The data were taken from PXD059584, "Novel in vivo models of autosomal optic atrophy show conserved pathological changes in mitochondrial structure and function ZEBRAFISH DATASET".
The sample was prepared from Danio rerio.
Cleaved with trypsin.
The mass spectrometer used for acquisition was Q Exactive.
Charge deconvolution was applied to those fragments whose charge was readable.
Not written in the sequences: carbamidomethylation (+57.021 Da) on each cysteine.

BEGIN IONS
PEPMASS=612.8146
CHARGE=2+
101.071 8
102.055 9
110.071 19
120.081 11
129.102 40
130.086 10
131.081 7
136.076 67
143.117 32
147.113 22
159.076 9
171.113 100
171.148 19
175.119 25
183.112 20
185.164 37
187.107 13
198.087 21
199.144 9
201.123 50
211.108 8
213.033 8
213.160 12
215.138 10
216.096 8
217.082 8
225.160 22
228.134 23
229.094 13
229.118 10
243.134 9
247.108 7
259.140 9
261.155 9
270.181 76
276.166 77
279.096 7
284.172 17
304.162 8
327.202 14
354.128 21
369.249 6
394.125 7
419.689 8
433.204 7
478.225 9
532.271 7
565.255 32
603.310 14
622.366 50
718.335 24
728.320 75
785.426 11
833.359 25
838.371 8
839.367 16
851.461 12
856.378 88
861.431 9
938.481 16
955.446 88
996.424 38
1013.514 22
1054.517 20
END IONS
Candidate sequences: {"VAVVQYSSDTR": "very strong"}
Precursor error: +0.0 ppm
Matched intensity: 54%
Backbone bonds with an ion: 8 of 10
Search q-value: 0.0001
Organism: Danio rerio
Observed mass: 1223.615 Da
Interpreted peaks: y1 = 175.119; y2 = 276.166; y4 = 478.225; y5 = 565.255; y6 = 728.320; y7 = 856.378; y8 = 955.446; y9 = 1054.517; b2 = 171.113; b3 = 270.181; b4 = 369.249; y2-17 = 259.140; y7-18 = 838.371; y7-18(2+) = 419.689; a2 = 143.117; int(VV-28) = 171.148; int(VV) = 199.144; int(DT) = 217.082; int(VQ) = 228.134; int(VVQ) = 327.202; Imm-Q = 101.071; Imm-Y = 136.076